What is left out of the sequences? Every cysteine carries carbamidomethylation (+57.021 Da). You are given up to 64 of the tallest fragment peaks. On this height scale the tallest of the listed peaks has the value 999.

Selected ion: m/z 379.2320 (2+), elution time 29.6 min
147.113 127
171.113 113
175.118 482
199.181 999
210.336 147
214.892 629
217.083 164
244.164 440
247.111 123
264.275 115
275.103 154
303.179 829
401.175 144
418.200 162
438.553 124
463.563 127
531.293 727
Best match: LLLDGAR [0.98]
Elemental formula: C33H60N10O10 | Theoretical neutral mass: 756.4494 Da | Error: +0.1 ppm | Share of listed intensity explained: 60% | Backbone bonds with an ion: 4 of 6 | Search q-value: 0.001 | From protein: SMC-Scp complex subunit ScpB (scpB, A0A045H3H4) | Position in protein: 101-107 | Observed mass: 756.449 Da | Residues the ladder does not order: G5-A6
Annotation:
  175.118 y(1)
  199.181 a(2)
  303.179 y(3)
  401.175 y(4)-NH3
  418.200 y(4)
  531.293 y(5)

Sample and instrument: The sample was obtained from Mycobacterium tuberculosis. Sample details: material: cells; medium: Middlebrook 7H9 with OADC; extract: whole-cell lysate, in-gel trypsin digest. The enzyme used for digestion was trypsin. What were the spectra measured on? Q Exactive.